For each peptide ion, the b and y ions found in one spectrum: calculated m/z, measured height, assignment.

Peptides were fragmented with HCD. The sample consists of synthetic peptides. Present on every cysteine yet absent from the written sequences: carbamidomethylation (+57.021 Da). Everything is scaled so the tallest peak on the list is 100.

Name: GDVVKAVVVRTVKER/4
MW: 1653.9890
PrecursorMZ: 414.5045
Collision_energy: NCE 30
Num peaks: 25
173.0557 18 b2
175.1190 10 y1
272.1241 10 b3
296.5189 2 y7^3
304.1616 5 y2
329.5417 8 y8^3
362.5645 2 y9^3
371.1925 5 b4
386.2435 2 y10^3
394.7405 6 y6^2
428.9419 44 y11^3
432.2565 4 y3
444.2747 53 y7^2
461.9647 43 y12^3
493.8089 85 y8^2
494.9875 43 y13^3
533.3298 19 y14^3
543.3431 32 y9^2
570.3246 15 b6
578.8617 100 y10^2
612.3771 1 b12^2
632.3726 2 y5
642.9092 57 y11^2
669.3930 5 b7
692.4434 10 y12^2

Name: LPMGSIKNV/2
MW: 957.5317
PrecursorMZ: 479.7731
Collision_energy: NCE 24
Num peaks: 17
118.0863 2 y1
211.1441 11 b2
232.1292 7 y2
342.1846 3 b3
360.2242 3 y3
374.7047 5 y7^2
421.2336 3 b8^2
423.2311 100 y8^2
473.3082 1 y4
486.2381 2 b5
560.3402 2 y5
599.3221 3 b6
617.3617 15 y6
727.4171 12 b7
748.4022 24 y7
841.4600 1 b8
845.4550 13 y8

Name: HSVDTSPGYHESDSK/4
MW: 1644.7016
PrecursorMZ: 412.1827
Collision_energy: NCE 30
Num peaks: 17
147.1128 31 y1
225.0982 38 b2
234.1448 100 y2
324.1666 21 b3
340.4858 19 y9^3
349.1718 3 y3
351.6563 10 y6^2
436.2038 15 y4
439.1936 41 b4
461.6987 21 y8^2
510.2251 86 y9^2
540.2413 30 b5
541.2385 10 b10^2
565.2464 21 y5
702.3053 21 y6
865.3687 5 y7
922.3901 22 y8

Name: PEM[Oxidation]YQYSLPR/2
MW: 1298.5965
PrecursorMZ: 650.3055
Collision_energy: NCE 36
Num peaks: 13
175.1190 16 y1
227.1026 85 b2
272.1717 52 y2
374.1380 53 b3
385.2558 16 y3
472.2878 48 y4
537.2014 7 b4
635.3511 88 y5
665.2599 4 b5
763.4097 73 y6
926.4730 100 y7
1073.5084 18 y8
1202.5510 11 y9

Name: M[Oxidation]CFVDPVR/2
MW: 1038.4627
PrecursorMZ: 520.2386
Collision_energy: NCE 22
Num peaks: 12
175.1190 14 y1
308.0733 68 b2
371.2401 100 y3
446.7209 4 y7^2
455.1418 37 b3
486.2671 59 y4
554.2101 22 b4
585.3355 58 y5
669.2371 39 b5
732.4039 80 y6
865.3583 5 b7
892.4346 20 y7

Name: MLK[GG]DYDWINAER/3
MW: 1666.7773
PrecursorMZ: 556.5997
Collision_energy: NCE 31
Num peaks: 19
175.1190 8 y1
245.1318 6 b2
301.6665 2 y5^2
304.1616 3 y2
375.1987 12 y3
394.7061 2 y6^2
440.6971 2 b6^2
487.2697 6 b3
489.2416 100 y4
533.7368 2 b7^2
602.3256 38 y5
712.3337 7 y10^2
765.3600 2 b5
768.8757 2 y11^2
788.4050 10 y6
880.3869 11 b6
903.4319 4 y7
1066.4662 19 b7
1181.5222 2 y9

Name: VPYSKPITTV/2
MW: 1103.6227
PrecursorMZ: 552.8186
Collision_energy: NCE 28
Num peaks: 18
118.0863 2 y1
197.1284 9 b2
219.1339 10 y2
320.1816 2 y3
360.1918 2 b3
447.2238 1 b4
454.7580 1 y8^2
494.2791 9 b9^2
503.2844 100 y9^2
530.3184 7 y5
575.3188 2 b5
658.4134 3 y6
745.4454 14 y7
785.4556 4 b7
886.5033 4 b8
908.5088 25 y8
987.5510 2 b9
1005.5615 10 y9

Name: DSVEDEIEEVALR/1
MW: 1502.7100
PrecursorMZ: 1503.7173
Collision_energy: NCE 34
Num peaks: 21
175.1190 61 y1
288.2030 7 y2
302.1347 2 b3
359.2401 14 y3
431.1772 6 b4
458.3085 46 y4
546.2042 7 b5
587.3511 47 y5
675.2468 23 b6
716.3937 6 y6
788.3309 13 b7
829.4778 30 y7
917.3735 10 b8
958.5204 100 y8
1046.4160 12 b9
1073.5474 24 y9
1145.4845 4 b10
1202.5900 3 y10
1216.5216 3 b11
1301.6583 4 y11
1388.6903 59 y12

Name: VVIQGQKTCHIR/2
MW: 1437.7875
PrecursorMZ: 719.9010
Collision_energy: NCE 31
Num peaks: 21
175.1190 18 y1
199.1441 59 b2
288.2030 6 y2
312.2282 12 b3
425.2619 8 y3
440.2867 4 b4
497.3082 4 b5
500.2613 17 y8^2
564.2905 29 y9^2
585.2926 12 y4
620.8326 100 y10^2
670.3668 19 y11^2
686.3403 30 y5
814.4352 21 y6
854.5094 3 b8
942.4938 16 y7
999.5153 77 y8
1127.5739 47 y9
1151.5990 4 b10
1240.6580 27 y10
1264.6831 6 b11

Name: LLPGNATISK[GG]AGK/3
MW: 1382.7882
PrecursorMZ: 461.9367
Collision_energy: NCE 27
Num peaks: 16
147.1128 1 y1
204.1343 4 y2
227.1754 14 b2
275.1714 6 y3
302.6743 2 y5^2
359.2163 1 y6^2
517.3093 5 y4
530.7909 1 y10^2
579.3173 100 y11^2
604.3413 24 y5
635.8593 2 y12^2
717.4254 10 y6
818.4730 10 y7
889.5101 3 y8
1003.5531 3 y9
1060.5746 4 y10

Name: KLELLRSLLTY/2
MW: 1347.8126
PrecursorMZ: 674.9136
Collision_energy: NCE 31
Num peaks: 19
182.0812 30 y1
242.1863 17 b2
283.1288 77 y2
371.2289 11 b3
396.2129 5 y3
477.3108 28 b8^2
484.3130 8 b4
533.8528 71 b9^2
584.3766 72 b10^2
597.3970 4 b5
752.4301 17 y6
753.4981 8 b6
865.5142 24 y7
953.6143 29 b8
978.5983 32 y8
1066.6982 55 b9
1107.6409 100 y9
1167.7460 12 b10
1220.7249 69 y10